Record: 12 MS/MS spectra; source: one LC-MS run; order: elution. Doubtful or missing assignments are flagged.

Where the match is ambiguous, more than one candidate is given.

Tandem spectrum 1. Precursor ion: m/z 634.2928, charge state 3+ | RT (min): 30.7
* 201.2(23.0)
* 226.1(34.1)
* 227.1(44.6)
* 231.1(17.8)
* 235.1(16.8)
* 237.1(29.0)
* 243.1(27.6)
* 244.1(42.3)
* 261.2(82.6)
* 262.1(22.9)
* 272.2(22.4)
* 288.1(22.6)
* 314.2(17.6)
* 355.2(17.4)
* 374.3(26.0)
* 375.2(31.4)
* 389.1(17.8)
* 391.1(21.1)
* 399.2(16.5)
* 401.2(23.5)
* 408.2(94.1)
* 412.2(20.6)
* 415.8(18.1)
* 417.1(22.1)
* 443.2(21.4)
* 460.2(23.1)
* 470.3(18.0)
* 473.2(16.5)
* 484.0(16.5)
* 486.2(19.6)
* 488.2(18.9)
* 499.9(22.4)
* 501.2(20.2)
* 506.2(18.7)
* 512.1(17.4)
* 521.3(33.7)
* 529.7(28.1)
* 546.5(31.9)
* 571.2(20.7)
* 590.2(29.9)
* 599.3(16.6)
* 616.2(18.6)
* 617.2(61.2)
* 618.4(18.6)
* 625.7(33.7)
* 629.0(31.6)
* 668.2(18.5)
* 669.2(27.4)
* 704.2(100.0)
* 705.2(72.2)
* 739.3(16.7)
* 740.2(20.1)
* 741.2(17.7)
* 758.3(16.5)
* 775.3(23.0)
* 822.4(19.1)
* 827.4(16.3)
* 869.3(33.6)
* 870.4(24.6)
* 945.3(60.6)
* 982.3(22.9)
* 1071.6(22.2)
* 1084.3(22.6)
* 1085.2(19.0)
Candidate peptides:
1. KFTQDSDM(+15.99)DLSAEIER [0.90]
Labelled peaks: y3-18 (399.2), y3 (417.1), b4-17 (488.2), b10(2+) or y5-18 (599.3), y5 (617.2), y6 (704.2), b7 (822.4), b9 (1084.3), b9+i (1085.2)

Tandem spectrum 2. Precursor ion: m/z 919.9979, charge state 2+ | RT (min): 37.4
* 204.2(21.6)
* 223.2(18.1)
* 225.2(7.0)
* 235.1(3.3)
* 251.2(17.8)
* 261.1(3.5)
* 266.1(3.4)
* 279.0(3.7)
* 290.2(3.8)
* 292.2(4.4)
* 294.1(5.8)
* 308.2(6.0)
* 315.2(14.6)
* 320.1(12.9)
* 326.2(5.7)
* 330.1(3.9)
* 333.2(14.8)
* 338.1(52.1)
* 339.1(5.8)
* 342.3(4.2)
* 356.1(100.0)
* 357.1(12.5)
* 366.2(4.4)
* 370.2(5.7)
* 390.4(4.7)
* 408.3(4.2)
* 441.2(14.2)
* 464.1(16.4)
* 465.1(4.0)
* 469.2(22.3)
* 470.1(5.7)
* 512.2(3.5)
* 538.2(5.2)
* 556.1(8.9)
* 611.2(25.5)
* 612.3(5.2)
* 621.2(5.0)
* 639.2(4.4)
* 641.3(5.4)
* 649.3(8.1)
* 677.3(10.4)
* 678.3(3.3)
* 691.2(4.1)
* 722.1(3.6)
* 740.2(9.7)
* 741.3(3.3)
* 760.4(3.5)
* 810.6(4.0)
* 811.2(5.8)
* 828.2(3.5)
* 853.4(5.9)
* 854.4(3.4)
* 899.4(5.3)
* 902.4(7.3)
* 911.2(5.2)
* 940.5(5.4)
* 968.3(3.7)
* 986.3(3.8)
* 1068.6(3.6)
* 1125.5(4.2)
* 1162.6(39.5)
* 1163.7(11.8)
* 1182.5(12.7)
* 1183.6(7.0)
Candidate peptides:
1. GGALALGHPYGASGAALVTR [0.60]
Labelled peaks: a5 (342.3), b5 (370.2), b10(2+) (469.2), a7 (512.2), a8 (649.3), b8 (677.3), b8+i (678.3), y10 (902.4), y12 (1162.6), y12+i (1163.7)

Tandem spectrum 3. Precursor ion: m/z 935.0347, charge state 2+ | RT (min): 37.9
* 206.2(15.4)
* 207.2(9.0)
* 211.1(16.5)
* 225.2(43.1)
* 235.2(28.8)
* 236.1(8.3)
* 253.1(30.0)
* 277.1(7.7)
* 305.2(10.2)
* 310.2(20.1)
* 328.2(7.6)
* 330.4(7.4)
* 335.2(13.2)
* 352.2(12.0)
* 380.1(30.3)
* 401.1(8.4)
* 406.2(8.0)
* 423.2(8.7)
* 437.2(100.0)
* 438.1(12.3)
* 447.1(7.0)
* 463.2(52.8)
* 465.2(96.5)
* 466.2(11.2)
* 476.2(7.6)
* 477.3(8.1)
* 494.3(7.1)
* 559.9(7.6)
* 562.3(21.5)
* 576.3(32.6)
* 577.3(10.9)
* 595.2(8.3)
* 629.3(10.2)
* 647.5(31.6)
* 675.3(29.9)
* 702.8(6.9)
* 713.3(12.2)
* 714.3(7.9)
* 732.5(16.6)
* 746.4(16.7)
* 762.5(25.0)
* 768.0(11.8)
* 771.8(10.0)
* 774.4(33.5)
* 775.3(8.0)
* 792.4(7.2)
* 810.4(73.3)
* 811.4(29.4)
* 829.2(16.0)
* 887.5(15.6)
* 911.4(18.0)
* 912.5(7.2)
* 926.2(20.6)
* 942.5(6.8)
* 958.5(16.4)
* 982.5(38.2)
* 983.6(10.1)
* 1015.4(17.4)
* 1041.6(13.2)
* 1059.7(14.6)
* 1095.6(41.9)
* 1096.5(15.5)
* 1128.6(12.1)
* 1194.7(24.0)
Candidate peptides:
1. LVDHPLVIATPHLGASTK [0.99]
Labelled peaks: b3 (328.2), y3 (335.2), y4 (406.2), a4 (437.2), b4-18 (447.1), y5 (463.2), b4 (465.2), b4+i (466.2), b5 (562.3), y6 (576.3), y6+i (577.3), b12(2+) (647.5), b6 (675.3), y14(2+) (702.8), y7 (713.3), b14(2+) (732.5), a7 (746.4), b15(2+) (768.0), b7 (774.4), b7+i (775.3), y8-18 (792.4), y8 (810.4), y8+i (811.4), y16(2+) (829.2), b8 (887.5), y9 (911.4), y9+i (912.5), p-18(2+) (926.2), b9 (958.5), y10 (982.5), y10+i (983.6), b10-18 (1041.6), b10 (1059.7), y11 (1095.6), y11+i (1096.5), a11 (1128.6), y12 (1194.7)

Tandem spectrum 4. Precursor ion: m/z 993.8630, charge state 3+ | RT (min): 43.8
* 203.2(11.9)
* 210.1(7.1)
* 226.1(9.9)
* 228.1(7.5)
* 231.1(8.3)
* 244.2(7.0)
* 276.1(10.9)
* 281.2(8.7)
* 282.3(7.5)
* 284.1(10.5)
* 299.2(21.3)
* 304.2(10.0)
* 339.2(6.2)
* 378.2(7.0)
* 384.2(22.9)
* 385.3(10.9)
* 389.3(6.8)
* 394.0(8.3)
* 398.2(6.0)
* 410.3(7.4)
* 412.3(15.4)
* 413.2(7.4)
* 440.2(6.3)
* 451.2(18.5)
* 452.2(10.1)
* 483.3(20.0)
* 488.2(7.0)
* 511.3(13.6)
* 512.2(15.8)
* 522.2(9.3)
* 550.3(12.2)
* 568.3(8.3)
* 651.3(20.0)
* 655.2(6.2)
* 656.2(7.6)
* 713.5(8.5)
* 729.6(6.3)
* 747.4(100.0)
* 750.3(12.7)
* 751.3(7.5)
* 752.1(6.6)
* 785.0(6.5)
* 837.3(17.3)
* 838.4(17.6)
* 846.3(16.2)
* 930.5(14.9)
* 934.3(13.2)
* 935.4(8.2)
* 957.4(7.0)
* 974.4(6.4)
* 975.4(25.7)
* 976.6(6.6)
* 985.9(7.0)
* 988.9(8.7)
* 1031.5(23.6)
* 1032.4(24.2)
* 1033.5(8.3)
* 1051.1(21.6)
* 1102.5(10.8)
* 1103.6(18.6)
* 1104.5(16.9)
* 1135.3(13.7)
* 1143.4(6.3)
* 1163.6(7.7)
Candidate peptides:
1. KVAIVGSGPAGLASADQLNQAGHSVTVFER [0.99]
Labelled peaks: b2-18 (210.1), y3(2+) (226.1), b2 (228.1), b3-18 (281.2), b3 (299.2), y2 (304.2), a4 (384.2), b4 (412.3), y3 (451.2), a5 (483.3), b5 (511.3), y4 (550.3), b6 (568.3), y5 (651.3), b7 (655.2), y6 (750.3), y6+i (751.3), y7 (837.3), y8-17 (957.4), y8 (974.4), b21(2+) (975.4), y9 (1031.5), y10 (1102.5), b13-18 (1103.6)

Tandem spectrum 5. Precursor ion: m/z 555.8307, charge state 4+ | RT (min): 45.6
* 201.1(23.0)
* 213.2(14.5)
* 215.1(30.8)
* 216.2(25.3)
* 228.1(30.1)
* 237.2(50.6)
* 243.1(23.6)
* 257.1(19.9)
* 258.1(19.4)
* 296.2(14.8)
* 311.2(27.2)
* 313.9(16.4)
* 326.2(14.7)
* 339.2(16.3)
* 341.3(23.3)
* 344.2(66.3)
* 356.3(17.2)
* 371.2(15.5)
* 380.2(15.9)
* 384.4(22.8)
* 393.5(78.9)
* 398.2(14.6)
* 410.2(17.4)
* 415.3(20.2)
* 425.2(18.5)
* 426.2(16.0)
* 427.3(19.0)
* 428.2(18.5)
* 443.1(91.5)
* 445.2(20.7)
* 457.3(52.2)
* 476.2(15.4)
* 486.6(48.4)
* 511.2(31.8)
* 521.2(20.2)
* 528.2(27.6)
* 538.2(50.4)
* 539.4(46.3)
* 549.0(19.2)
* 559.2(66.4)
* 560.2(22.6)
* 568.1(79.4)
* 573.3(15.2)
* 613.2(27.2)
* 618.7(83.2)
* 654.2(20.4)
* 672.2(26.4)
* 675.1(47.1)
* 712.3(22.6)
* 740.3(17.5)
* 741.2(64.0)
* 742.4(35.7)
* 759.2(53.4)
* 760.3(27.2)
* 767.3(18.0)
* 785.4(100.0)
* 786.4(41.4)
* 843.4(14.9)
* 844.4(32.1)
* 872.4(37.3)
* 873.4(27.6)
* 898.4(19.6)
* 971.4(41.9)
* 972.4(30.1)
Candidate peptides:
1. VTLELGGKSPNILLPDANLKK [0.99]
Labelled peaks: b2 (201.1), b3-18 (296.2), y3-17 (371.2), y7(2+) (393.5), a4 (415.3), b4-18 (425.2), b4 or b9(2+) (443.1), b11(2+) (549.0), y5 (573.3), b6 (613.2), y13(2+) (712.3), y7 (785.4), y7+i (786.4), y8 (898.4)

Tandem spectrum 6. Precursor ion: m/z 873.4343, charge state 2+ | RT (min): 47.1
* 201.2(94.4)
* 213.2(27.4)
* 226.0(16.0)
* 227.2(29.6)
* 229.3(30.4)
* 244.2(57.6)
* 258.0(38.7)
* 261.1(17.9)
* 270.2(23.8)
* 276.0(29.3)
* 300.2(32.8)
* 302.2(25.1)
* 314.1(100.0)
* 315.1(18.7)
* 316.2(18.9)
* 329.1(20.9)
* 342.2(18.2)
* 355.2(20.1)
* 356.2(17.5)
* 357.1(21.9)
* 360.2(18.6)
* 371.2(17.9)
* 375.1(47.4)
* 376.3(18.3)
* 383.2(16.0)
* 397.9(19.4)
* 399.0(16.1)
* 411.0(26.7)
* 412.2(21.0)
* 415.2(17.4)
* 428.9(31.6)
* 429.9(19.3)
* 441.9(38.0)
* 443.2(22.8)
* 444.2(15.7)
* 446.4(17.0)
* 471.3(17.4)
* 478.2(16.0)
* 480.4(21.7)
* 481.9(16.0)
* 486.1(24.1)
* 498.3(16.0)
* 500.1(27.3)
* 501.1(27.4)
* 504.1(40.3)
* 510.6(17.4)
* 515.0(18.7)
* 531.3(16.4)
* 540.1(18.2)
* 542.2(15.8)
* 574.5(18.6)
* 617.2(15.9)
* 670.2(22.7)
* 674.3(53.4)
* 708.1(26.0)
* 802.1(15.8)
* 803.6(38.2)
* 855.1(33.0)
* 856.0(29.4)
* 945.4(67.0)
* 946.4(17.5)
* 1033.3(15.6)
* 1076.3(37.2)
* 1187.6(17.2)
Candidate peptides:
1. AELLDQMAAEGIEVEK [0.99]
Labelled peaks: b2 (201.2), y2-18 (258.0), y2 (276.0), b3 (314.1), y3-18 (357.1), y3 (375.1), y4 (504.1), b5 (542.2), y5 (617.2), b6 (670.2), y6 (674.3), y9 (945.4), y9+i (946.4), y10 (1076.3)

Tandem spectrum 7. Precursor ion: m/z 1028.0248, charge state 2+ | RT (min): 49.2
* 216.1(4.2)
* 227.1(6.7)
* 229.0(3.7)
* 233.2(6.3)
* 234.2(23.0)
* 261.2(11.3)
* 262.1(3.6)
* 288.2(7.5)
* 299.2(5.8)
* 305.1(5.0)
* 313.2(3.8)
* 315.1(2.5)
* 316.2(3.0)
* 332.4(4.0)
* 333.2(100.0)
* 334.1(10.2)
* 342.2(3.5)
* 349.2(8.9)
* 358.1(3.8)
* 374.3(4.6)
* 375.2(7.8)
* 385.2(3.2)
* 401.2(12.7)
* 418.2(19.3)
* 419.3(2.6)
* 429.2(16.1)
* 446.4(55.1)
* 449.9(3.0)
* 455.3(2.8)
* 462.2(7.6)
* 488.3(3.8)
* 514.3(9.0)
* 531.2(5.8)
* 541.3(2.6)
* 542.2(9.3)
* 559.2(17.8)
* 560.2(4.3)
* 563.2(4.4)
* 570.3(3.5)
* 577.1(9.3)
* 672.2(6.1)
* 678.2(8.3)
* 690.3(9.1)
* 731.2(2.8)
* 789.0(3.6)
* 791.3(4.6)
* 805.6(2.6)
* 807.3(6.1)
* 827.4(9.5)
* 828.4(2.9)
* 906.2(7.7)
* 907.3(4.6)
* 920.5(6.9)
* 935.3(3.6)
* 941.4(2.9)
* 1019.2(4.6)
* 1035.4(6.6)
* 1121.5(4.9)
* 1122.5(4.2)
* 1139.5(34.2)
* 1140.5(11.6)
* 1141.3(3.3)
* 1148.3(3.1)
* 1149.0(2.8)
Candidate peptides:
1. ANFLILDEPTNHLDLDSK [0.99]
Labelled peaks: y2-18 (216.1), y2 (234.2), a3 (305.1), b3-18 (315.1), b3-17 (316.2), b3 (333.2), y3 (349.2), a4 (418.2), b4-17 (429.2), b4 (446.4), y4 (462.2), a5 (531.2), b5-18 (541.3), b5-17 (542.2), b5 or y5-18 (559.2), y10(2+) (570.3), y5 (577.1), y6 (690.3), y7 (827.4), y7+i (828.4), y8 (941.4), y10-18 (1121.5), y10 (1139.5), y10+i (1140.5)

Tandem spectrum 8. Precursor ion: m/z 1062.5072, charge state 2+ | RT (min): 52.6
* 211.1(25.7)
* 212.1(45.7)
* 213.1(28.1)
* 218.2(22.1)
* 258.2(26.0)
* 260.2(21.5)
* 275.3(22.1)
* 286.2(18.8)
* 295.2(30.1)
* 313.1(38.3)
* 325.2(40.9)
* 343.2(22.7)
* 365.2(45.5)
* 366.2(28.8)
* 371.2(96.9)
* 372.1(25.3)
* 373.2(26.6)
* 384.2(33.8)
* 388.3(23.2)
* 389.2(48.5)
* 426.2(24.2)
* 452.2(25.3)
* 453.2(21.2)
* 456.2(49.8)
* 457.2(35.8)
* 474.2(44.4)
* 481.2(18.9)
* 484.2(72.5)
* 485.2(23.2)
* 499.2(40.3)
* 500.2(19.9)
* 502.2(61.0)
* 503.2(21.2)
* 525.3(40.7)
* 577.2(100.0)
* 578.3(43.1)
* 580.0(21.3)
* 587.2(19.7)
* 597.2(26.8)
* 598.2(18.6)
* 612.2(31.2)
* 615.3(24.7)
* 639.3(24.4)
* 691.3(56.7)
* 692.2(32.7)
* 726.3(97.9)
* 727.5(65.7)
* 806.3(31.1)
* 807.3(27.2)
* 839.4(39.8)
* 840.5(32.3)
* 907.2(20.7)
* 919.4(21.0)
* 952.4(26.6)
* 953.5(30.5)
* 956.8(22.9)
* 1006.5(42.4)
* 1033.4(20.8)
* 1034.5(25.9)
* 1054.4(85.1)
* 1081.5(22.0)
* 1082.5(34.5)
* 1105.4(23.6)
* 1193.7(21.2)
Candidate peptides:
1. LPNTADFFNANLDNPDFAK [0.99]
Labelled peaks: b2 (211.1), y2 (218.2), b3 (325.2), y3 (365.2), b4 (426.2), y5 (577.2), y5+i (578.3), b6 (612.2), y6 (691.3), y6+i (692.2), y7 (806.3), y8 (919.4), y9 (1033.4)

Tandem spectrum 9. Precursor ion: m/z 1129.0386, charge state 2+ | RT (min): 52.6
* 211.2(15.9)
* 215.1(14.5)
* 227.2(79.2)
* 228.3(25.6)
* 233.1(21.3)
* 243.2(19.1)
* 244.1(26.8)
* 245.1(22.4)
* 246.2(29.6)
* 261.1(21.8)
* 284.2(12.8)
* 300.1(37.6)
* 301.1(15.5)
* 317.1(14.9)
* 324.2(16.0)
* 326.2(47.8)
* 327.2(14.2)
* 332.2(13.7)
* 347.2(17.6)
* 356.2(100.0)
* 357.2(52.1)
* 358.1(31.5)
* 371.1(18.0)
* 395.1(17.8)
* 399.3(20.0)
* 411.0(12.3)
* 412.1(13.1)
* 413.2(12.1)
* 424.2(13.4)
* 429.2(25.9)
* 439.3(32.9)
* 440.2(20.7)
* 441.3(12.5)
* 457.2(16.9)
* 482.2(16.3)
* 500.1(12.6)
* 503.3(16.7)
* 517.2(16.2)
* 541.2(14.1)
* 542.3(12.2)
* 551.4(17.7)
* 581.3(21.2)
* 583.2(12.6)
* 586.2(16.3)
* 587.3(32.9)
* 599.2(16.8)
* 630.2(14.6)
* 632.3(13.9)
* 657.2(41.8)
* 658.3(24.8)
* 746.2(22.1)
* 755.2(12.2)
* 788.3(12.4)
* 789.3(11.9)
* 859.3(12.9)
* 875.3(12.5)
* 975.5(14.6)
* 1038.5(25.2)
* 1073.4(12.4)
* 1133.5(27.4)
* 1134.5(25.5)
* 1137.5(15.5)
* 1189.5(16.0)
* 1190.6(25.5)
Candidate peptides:
1. DPIIFAMANPNPEIM(+15.99)PEDAR [0.85]
Labelled peaks: y2 (246.2), b3 (326.2), b4 (439.3), b5 (586.2), y5 (587.3), b7 (788.3), b8 (859.3), y9 (1073.4)

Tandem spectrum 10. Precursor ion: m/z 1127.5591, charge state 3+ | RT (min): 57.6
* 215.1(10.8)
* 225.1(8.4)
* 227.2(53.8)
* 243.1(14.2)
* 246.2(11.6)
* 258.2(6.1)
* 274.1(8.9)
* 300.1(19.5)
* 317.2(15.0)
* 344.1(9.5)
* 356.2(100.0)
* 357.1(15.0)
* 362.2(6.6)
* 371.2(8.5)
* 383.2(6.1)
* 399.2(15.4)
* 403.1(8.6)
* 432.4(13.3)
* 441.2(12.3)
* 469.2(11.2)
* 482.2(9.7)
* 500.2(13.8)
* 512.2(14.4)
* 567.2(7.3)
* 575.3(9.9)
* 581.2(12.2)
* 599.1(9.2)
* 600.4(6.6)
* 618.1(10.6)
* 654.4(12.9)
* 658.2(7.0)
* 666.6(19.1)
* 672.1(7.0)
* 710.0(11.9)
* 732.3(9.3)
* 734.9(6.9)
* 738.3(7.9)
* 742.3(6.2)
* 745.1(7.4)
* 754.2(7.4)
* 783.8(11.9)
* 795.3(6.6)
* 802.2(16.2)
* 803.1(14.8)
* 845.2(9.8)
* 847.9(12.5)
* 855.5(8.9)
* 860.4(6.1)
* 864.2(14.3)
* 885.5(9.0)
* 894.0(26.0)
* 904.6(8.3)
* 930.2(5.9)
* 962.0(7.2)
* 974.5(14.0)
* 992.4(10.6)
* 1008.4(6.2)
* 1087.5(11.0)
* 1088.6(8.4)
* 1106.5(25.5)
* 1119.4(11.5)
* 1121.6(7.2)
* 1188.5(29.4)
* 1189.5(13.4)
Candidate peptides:
1. SHHNVGGLPEDM(+15.99)QFELIEPLNTLFKDEVR [0.90]
Labelled peaks: b2 (225.1), y2 (274.1), b3-18 (344.1), b3 (362.2), y3 (403.1), y4-18 (500.2), b5 (575.3), y10(2+) (618.1), y11(2+) (666.6), b13(2+) (710.0), b20(3+) (754.2), b8 (802.2), b15(2+) (847.9), b16(2+) (904.6)

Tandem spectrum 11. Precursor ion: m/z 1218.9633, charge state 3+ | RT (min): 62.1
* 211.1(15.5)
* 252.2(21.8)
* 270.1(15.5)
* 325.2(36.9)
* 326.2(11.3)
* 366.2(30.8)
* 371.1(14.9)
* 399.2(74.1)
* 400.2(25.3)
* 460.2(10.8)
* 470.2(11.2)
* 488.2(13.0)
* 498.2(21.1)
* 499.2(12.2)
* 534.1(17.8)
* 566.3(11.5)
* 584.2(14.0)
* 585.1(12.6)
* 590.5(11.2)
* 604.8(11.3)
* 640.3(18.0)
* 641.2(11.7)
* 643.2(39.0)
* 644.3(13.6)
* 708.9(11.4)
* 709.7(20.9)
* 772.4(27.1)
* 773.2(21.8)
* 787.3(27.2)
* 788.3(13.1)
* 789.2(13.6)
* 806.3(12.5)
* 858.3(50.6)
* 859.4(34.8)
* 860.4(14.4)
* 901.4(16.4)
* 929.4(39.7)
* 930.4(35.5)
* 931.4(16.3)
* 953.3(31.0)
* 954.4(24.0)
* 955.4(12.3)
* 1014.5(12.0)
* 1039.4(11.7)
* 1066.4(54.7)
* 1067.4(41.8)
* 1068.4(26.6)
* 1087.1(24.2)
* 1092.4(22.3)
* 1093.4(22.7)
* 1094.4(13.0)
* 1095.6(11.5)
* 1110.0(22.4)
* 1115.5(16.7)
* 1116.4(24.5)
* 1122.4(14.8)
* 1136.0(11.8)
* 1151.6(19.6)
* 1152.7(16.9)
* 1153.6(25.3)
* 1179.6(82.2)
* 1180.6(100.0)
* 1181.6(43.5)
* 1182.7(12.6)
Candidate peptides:
1. SYDFAQSVATDEVLKSDTVGAITEILEPVKETAK [0.60]
Labelled peaks: b3 (366.2), b5-18 (566.3), b5 (584.2), y7 (772.4), y8 (901.4), b17(2+) (929.4), y27(3+) (953.3), y9 (1014.5), b21(2+) (1093.4)

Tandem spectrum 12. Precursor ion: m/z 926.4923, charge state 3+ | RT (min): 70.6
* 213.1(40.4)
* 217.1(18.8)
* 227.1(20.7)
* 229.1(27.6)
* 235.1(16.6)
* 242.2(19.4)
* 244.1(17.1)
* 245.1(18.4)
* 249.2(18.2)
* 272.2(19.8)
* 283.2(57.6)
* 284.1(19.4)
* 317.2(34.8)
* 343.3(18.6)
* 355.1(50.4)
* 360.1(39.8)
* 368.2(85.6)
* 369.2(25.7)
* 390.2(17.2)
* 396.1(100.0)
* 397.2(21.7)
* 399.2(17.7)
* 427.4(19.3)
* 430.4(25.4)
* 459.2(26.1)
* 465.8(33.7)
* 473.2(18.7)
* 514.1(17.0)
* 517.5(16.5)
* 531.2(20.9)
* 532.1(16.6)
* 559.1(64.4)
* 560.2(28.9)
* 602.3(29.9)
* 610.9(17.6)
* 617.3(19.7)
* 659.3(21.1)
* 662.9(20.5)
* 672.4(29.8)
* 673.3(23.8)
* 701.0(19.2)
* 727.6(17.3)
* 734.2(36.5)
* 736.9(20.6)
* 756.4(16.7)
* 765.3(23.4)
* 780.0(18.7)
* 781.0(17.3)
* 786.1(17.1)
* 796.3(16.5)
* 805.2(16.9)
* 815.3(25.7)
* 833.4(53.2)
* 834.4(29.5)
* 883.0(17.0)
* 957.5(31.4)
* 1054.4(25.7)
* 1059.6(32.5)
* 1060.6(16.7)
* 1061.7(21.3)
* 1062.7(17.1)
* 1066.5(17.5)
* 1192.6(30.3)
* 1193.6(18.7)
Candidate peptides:
1. RVSPFFVPMMIPDMATGQISIALGAK [0.90]
Labelled peaks: b3 (343.3), y5 (459.2), b8(2+) (465.8), b9(2+) (531.2), y7 (659.3), b6 (734.2), y15(2+) (736.9), b7 (833.4), b7+i (834.4), y10 (957.5), b10 (1192.6), b10+i (1193.6)

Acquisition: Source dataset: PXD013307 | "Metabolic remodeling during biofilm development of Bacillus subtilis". The sample originates from Bacillus subtilis subsp. subtilis NCIB 3610 = ATCC 6051 = DSM 10. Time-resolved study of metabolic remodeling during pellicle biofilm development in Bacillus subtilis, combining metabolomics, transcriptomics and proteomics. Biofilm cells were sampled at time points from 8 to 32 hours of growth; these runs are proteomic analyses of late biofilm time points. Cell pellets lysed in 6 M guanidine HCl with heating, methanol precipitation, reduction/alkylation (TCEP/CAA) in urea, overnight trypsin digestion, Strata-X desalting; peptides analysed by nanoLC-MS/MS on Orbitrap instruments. The sample: strain: NCIB 3610; material: pellicle biofilm cells; time: 32 h. Peptides were generated by digestion with trypsin. MS/MS fragmentation: HCD. Fragment tolerance: 0.5 m/z.